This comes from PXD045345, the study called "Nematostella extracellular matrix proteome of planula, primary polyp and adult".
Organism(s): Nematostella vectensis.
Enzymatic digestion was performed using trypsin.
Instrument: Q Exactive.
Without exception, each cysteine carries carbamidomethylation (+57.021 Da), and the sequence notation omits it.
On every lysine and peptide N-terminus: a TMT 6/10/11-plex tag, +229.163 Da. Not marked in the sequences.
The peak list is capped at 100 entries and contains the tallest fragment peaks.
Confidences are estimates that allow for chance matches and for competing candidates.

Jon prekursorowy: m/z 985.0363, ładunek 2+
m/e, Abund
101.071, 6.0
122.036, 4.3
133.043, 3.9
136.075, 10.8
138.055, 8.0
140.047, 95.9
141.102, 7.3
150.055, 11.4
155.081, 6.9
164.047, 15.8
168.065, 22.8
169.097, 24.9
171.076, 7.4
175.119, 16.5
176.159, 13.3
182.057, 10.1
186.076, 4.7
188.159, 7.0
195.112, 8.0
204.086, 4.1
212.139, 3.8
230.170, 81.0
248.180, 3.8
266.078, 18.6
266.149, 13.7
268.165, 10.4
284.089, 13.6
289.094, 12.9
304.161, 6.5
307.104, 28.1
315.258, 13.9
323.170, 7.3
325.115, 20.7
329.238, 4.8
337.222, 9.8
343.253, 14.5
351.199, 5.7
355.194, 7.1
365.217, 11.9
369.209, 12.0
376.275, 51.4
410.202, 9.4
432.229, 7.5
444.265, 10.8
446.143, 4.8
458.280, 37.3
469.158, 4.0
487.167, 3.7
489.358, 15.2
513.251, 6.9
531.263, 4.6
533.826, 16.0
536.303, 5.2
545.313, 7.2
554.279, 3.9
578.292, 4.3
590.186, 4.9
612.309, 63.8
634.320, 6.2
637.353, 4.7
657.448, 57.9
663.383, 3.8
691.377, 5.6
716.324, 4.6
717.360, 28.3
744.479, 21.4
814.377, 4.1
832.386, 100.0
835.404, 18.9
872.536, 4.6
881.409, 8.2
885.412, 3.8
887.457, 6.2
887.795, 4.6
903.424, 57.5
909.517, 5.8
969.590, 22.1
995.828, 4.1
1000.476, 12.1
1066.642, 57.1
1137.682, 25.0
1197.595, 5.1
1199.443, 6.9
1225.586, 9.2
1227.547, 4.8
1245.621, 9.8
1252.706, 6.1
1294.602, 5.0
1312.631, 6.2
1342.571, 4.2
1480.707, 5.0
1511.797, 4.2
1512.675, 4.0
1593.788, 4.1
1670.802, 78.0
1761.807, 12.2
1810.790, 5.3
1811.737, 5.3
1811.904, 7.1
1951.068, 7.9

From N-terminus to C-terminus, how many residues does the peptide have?
15 residues.

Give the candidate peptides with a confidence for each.
IDSGDDAPPQSPAIK (prob. 0.99)

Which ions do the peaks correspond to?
[(101.071, "imm Q"), (230.170, "cleaved tag"), (266.149, "int APP"), (315.258, "a1"), (323.170, "int PPQ"), (343.253, "b1"), (376.275, "y1"), (410.202, "int PPQS"), (458.280, "b2"), (489.358, "y2"), (533.826, "y8 2+"), (545.313, "b3"), (578.292, "int PPQSPA"), (657.448, "y4"), (717.360, "b5"), (744.479, "y5"), (814.377, "b6-H2O"), (832.386, "b6"), (872.536, "y6"), (885.412, "b7-H2O"), (903.424, "b7"), (969.590, "y7"), (1000.476, "b8"), (1066.642, "y8"), (1137.682, "y9"), (1197.595, "a10"), (1225.586, "b10"), (1252.706, "y10"), (1294.602, "b11-H2O"), (1480.707, "b13"), (1511.797, "y13"), (1593.788, "b14")]

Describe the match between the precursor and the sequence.
By calculation the m/z is 985.0358, which means an error of +0.5 ppm.

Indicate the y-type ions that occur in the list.
y1, y2, y4, y5, y6, y7, y8, y9, y10 and y13.

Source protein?
Cation-transporting P-type ATPase N-terminal domain-containing protein (NEMVEDRAFT_v1g166011, A7S3I0), residues 286 to 300.

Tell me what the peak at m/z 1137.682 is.
m/z 1137.682 is identified as y9, representing the last 9 residues (APPQSPAIK), charge 1+.